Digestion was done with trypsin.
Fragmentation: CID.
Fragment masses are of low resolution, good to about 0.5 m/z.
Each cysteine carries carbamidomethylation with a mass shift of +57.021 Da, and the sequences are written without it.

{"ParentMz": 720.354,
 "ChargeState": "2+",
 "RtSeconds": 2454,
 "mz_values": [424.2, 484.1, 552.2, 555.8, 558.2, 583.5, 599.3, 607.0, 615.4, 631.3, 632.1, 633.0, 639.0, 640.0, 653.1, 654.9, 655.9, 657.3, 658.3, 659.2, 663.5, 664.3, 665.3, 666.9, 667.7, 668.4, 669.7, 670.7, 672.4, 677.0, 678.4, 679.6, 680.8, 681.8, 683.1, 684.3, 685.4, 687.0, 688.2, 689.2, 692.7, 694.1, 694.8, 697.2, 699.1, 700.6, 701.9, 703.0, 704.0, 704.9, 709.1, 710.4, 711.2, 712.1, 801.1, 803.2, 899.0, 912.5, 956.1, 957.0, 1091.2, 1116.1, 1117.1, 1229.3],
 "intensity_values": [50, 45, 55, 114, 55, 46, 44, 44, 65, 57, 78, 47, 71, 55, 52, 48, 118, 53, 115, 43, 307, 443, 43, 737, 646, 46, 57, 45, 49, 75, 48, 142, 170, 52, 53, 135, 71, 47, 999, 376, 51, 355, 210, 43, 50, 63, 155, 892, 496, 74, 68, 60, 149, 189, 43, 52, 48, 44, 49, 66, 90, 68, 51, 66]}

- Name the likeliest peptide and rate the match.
  IPLCGM(ox)ISQYNK (99%)

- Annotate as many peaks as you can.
  424.2 is y3, 552.2 is y4, 688.2 is b6, 689.2 is b6 iso1, 711.2 is prec-H2O^2

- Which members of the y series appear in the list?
  y3 and y4.